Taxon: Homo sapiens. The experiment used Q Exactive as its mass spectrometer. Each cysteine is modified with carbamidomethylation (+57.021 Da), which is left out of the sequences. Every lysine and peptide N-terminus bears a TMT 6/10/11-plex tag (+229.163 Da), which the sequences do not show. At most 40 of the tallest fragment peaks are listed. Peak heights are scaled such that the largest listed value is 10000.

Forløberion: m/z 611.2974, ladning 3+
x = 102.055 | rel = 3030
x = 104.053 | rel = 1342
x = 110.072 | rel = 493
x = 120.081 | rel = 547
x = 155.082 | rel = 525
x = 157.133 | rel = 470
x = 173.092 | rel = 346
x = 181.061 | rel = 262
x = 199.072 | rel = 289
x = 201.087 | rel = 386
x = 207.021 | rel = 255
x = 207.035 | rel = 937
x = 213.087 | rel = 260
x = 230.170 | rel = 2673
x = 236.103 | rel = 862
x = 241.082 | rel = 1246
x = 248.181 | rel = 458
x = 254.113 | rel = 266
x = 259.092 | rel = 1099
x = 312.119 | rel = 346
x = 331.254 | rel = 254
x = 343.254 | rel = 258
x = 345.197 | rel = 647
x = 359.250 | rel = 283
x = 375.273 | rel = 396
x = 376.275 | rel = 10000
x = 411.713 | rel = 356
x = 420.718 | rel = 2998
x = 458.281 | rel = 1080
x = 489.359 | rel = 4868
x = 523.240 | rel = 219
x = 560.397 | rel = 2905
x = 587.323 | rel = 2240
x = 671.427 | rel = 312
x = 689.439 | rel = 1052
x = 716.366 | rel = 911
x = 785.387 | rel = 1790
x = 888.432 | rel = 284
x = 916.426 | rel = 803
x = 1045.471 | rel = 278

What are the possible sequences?
DLEES(ph)MEEALK, 0.99

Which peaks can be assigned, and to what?
376.28 y1
489.36 y2
560.40 y3
689.44 y4
345.20 b1
458.28 b2
587.32 b3
716.37 b4
359.25 y1-NH3
671.43 y4-H2O
785.39 b5-H3PO4
916.43 b6-H3PO4
1045.47 b7-H3PO4
173.09 int(EA-CO)
201.09 int(EA)
241.08 int(EE-H2O)
259.09 int(EE)
102.06 imm E
104.05 imm M
230.17 tag ion

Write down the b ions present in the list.
b1, b2, b3 and b4.

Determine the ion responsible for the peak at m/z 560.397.
m/z 560.397 is y3: the last 3 residues (ALK), charge 1+.